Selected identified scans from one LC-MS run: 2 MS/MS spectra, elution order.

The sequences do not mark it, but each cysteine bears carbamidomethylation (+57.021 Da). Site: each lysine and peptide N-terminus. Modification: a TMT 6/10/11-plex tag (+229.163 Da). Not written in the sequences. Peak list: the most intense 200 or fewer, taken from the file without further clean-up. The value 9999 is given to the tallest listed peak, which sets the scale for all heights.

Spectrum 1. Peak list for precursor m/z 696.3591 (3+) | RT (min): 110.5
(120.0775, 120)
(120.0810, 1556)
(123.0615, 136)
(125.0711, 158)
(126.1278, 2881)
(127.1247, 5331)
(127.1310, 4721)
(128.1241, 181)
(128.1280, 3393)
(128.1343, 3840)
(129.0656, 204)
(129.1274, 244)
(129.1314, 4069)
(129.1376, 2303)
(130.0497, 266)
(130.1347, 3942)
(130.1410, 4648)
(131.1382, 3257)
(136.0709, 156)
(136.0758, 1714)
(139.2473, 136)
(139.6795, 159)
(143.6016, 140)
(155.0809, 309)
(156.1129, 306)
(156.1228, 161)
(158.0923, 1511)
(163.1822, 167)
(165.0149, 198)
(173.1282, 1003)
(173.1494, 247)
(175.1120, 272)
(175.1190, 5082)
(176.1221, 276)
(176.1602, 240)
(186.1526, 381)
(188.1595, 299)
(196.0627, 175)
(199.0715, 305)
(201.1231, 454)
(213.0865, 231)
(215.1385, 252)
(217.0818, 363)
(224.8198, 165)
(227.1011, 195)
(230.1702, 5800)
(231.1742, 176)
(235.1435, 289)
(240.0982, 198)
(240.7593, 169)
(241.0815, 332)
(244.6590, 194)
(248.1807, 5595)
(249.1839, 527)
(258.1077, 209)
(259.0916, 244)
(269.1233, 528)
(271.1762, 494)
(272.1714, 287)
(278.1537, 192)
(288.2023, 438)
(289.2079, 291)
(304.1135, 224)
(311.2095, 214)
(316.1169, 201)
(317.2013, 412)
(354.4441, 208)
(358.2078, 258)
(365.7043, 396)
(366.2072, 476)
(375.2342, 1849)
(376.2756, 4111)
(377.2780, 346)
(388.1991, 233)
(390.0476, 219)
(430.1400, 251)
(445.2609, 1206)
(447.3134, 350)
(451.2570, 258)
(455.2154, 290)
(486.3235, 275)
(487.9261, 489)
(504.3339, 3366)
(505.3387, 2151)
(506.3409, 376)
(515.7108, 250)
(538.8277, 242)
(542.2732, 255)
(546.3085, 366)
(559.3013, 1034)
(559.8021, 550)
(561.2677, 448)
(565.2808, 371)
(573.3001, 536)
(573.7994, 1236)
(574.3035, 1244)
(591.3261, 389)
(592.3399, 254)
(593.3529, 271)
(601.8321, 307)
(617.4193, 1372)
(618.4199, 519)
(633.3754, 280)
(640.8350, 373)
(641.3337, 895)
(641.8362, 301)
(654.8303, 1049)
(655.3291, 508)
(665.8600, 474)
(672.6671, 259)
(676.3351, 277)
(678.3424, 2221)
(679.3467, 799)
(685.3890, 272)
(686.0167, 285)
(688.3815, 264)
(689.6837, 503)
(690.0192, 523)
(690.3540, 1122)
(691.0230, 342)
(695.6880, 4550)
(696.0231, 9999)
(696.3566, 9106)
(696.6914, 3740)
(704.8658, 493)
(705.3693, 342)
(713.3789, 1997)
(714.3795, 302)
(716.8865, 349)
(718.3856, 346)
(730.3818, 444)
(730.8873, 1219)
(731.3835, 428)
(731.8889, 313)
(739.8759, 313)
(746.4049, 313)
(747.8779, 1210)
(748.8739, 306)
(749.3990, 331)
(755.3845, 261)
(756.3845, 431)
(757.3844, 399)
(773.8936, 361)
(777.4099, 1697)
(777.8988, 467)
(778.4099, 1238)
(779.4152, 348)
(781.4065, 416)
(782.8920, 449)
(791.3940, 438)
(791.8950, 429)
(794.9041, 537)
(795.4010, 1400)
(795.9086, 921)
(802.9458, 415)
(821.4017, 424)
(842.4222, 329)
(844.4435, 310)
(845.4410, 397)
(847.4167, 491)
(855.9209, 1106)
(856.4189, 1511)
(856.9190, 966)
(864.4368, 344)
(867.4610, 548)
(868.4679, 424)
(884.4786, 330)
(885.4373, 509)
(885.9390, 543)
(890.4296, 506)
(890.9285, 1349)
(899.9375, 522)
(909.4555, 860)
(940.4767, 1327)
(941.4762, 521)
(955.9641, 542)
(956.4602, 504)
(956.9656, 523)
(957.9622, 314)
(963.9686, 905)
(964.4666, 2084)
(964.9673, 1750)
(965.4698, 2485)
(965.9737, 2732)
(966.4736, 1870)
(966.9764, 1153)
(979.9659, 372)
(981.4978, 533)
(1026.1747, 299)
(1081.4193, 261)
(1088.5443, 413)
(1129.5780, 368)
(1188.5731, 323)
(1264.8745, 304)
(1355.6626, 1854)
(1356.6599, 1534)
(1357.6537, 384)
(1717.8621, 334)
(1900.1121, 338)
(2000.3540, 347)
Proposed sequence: SQERPGNFYVSSESIR with an M+2 precursor
Confidence: confident, 99%
Mods: only the fixed ones
Formula: C87[13C]4H142N25[15N]O30
Monoisotopic mass: 2084.0490 Da
Cleavages seen: 13 of 15
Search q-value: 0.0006
Observed mass: 2086.055 Da (M+2 peak)
Identified fragments:
imm(F): 120.0810
reporter ion: 126.1278
reporter ion: 127.1247
reporter ion: 127.1310
reporter ion: 128.1241
reporter ion: 128.1280
reporter ion: 128.1343
reporter ion: 129.1274
reporter ion: 129.1314
reporter ion: 129.1376
reporter ion: 130.1347
reporter ion: 130.1410
reporter ion: 131.1382
imm(Y): 136.0758
y1-NH3: 158.0923
y1: 175.1190
y1 M+1: 176.1221
tag ion: 230.1702
tag ion M+1: 231.1742
internal-PGN: 269.1233
y2-NH3: 271.1762
y2: 288.2023
internal-SSE: 304.1135
b1: 317.2013
y3-NH3: 358.2078
b4(2+): 365.7043
b4(2+) M+1: 366.2072
y3: 375.2342
b2: 445.2609
a3: 546.3085
b8(2+): 573.3001
b8(2+) M+1: 573.7994
b3: 574.3035
b9(2+): 654.8303
b9(2+) M+1: 655.3291
y6: 678.3424
y6 M+1: 679.3467
p-H2O(3+): 689.6837
p-H2O(3+) M+1: 690.0192
p-H2O(3+) M+2: 690.3540
p(3+): 695.6880
p(3+) M+1: 696.0231
p(3+) M+2: 696.3566
p(3+) M+3: 696.6914
b4-NH3: 713.3789
b4-NH3 M+1: 714.3795
b11(2+): 747.8779
y13(2+): 756.3845
y7: 777.4099
y7 M+1: 778.4099
y7 M+2: 779.4152
b12-NH3(2+): 782.8920
b12(2+): 791.3940
b12(2+) M+1: 791.8950
b13-NH3(2+): 847.4167
b13(2+): 855.9209
b13(2+) M+1: 856.4189
b13(2+) M+2: 856.9190
b6-NH3: 867.4610
b6-NH3 M+1: 868.4679
b6: 884.4786
b14-H2O(2+): 890.4296
b14-NH3(2+): 890.9285
y8: 940.4767
y8 M+1: 941.4762
b15(2+): 955.9641
b15(2+) M+1: 956.4602
b15(2+) M+2: 956.9656
b7-NH3: 981.4978
y12: 1355.6626
y12 M+1: 1356.6599
y12 M+2: 1357.6537

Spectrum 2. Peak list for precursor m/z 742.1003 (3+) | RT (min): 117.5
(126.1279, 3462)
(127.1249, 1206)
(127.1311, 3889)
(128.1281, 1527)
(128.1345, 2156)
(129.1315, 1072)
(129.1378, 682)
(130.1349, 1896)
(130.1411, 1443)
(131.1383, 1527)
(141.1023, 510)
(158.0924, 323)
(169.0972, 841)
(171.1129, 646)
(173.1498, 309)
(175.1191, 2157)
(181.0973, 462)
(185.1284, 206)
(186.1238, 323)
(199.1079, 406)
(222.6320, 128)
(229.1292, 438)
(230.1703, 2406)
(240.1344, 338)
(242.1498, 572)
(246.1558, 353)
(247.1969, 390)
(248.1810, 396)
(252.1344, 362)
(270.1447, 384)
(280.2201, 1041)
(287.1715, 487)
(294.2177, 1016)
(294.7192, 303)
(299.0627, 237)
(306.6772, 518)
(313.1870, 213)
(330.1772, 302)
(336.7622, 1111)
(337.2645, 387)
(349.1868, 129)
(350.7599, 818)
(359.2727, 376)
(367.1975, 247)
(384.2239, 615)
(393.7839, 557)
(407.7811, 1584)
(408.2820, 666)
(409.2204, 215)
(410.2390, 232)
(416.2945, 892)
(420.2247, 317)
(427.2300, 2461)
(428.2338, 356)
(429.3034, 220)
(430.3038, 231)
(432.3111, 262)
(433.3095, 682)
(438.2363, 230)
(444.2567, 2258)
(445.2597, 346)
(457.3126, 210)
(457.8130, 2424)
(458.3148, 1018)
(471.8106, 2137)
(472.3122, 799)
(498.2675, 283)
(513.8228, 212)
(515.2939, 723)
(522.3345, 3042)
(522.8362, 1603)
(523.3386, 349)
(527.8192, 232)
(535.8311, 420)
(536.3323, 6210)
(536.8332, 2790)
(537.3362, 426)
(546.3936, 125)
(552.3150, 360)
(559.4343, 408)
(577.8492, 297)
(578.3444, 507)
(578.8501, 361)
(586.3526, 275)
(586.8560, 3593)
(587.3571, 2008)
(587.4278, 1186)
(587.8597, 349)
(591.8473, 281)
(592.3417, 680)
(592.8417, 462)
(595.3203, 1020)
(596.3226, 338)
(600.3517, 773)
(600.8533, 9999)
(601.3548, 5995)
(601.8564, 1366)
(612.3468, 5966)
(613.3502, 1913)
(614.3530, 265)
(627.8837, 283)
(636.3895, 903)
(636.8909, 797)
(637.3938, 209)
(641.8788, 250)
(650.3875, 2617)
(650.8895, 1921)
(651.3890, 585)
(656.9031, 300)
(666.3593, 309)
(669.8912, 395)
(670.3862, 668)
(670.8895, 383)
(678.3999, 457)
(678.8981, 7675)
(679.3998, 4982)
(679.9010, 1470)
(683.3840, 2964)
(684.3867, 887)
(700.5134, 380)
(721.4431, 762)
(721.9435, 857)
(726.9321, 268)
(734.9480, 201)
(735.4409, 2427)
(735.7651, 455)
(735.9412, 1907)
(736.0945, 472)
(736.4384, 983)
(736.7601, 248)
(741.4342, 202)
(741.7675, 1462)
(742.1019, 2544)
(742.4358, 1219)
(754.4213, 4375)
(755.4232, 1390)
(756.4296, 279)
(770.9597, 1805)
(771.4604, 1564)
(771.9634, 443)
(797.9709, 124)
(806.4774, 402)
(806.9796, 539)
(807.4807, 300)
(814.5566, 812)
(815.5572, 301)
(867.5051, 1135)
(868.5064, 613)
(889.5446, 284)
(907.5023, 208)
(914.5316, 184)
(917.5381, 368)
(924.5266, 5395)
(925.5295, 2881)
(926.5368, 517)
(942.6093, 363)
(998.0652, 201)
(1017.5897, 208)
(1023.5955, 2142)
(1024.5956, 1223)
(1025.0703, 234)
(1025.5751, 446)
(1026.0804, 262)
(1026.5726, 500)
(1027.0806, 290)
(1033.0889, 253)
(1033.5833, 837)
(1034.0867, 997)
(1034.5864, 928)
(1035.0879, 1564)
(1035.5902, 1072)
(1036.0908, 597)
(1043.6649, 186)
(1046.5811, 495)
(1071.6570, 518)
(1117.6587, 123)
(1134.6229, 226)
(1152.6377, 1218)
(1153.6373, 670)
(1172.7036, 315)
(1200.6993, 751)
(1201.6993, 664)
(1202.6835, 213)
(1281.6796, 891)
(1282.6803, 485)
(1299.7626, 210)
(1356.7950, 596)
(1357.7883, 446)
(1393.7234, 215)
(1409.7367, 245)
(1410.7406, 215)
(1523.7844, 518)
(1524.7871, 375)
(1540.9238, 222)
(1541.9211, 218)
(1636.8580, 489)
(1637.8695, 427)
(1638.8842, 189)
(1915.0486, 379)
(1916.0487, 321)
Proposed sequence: KINQEEVGLAAPAPTAR with an M+1 precursor
Confidence: confident, 99%
Mods: only the fixed ones
Formula: C92[13C]8H169N25[15N]2O29
Monoisotopic mass: 2222.2789 Da
Cleavages seen: 15 of 16
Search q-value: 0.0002
Observed mass: 2223.279 Da (M+1 peak)
Identified fragments:
reporter ion: 126.1279
reporter ion: 127.1249
reporter ion: 127.1311
reporter ion: 128.1281
reporter ion: 128.1345
reporter ion: 129.1315
reporter ion: 129.1378
reporter ion: 130.1349
reporter ion: 130.1411
reporter ion: 131.1383
internal-AP-CO: 141.1023
y1-NH3: 158.0924
internal-AP: 169.0972
internal-GL: 171.1129
y1: 175.1191
internal-PT-H2O: 181.0973
internal-LA: 185.1284
internal-PT: 199.1079
y4(2+): 222.6320
y2-NH3: 229.1292
tag ion: 230.1703
internal-AAP: 240.1344
internal-GLA: 242.1498
y2: 246.1558
internal-APT-H2O: 252.1344
internal-APT: 270.1447
b1(2+): 294.2177
b1(2+) M+1: 294.7192
y6(2+): 306.6772
internal-GLAA: 313.1870
y3-NH3: 330.1772
b2(2+): 350.7599
internal-PAPT: 367.1975
b3(2+): 407.7811
b3(2+) M+1: 408.2820
y4-NH3: 427.2300
y4-NH3 M+1: 428.2338
internal-PAPTA: 438.2363
y4: 444.2567
y4 M+1: 445.2597
b4(2+): 471.8106
b4(2+) M+1: 472.3122
y5-NH3: 498.2675
y5: 515.2939
b5-NH3(2+): 527.8192
b5(2+): 536.3323
b5(2+) M+1: 536.8332
b5(2+) M+2: 537.3362
a1: 559.4343
b1: 587.4278
b6-H2O(2+): 591.8473
b6-NH3(2+): 592.3417
b6-NH3(2+) M+1: 592.8417
y6-NH3: 595.3203
y6-NH3 M+1: 596.3226
b6(2+): 600.8533
b6(2+) M+1: 601.3548
b6(2+) M+2: 601.8564
y6: 612.3468
y6 M+1: 613.3502
y6 M+2: 614.3530
b7-NH3(2+): 641.8788
b7(2+): 650.3875
b7(2+) M+1: 650.8895
b7(2+) M+2: 651.3890
y7-NH3: 666.3593
b8-H2O(2+): 669.8912
b8-NH3(2+): 670.3862
b8-NH3(2+) M+1: 670.8895
b8(2+): 678.8981
b8(2+) M+1: 679.3998
b8(2+) M+2: 679.9010
y7: 683.3840
y7 M+1: 684.3867
b2: 700.5134
b9-NH3(2+): 726.9321
b9(2+): 735.4409
p-H2O(3+): 735.7651
b9(2+) M+1: 735.9412
p-H2O(3+) M+1: 736.0945
b9(2+) M+2: 736.4384
p(3+): 741.7675
p(3+) M+1: 742.1019
p(3+) M+2: 742.4358
y8: 754.4213
y8 M+1: 755.4232
y8 M+2: 756.4296
b10(2+): 770.9597
b10(2+) M+1: 771.4604
b10(2+) M+2: 771.9634
b11-NH3(2+): 797.9709
b11(2+): 806.4774
b11(2+) M+1: 806.9796
b11(2+) M+2: 807.4807
b3: 814.5566
b3 M+1: 815.5572
y9: 867.5051
y9 M+1: 868.5064
y10-NH3: 907.5023
y10: 924.5266
y10 M+1: 925.5295
y10 M+2: 926.5368
b4: 942.6093
y11: 1023.5955
y11 M+1: 1024.5956
a5: 1043.6649
b5: 1071.6570
y12-H2O: 1134.6229
y12: 1152.6377
y12 M+1: 1153.6373
a6: 1172.7036
b6: 1200.6993
b6 M+1: 1201.6993
y13: 1281.6796
y13 M+1: 1282.6803
b7: 1299.7626
b8: 1356.7950
b8 M+1: 1357.7883
y14: 1409.7367
y14 M+1: 1410.7406
y15: 1523.7844
y15 M+1: 1524.7871
b10: 1540.9238
b10 M+1: 1541.9211
y16: 1636.8580
y16 M+1: 1637.8695
y16 M+2: 1638.8842

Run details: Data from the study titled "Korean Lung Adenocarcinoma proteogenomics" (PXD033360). The biological source of the sample is Homo sapiens. The sample: material: lung tissue; clinical group: never-smoker lung adenocarcinoma without EGFR or ALK alteration; extract: tryptic peptides, high-pH reversed-phase fraction, global proteome; fraction: 1. Proteolytic enzyme: trypsin. Which instrument and fragmentation? Q Exactive and HCD.